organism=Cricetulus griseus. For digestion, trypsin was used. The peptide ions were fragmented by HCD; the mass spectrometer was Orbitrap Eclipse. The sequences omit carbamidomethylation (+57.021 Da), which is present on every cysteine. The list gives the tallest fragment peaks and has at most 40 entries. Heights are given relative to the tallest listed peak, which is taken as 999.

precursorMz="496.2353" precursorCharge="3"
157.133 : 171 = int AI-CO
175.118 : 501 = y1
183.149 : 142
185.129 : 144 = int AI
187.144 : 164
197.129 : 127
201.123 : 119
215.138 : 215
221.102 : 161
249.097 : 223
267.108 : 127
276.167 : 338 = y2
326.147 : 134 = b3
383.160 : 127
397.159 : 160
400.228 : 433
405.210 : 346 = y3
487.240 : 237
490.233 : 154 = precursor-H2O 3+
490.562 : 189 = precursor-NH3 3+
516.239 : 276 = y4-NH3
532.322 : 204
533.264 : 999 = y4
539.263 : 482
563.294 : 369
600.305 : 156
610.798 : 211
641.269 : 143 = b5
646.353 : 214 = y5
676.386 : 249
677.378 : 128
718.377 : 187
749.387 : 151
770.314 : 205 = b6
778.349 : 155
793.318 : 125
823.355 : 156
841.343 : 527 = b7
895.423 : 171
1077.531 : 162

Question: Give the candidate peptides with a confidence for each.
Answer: TSHWEEAIQETR (0.99)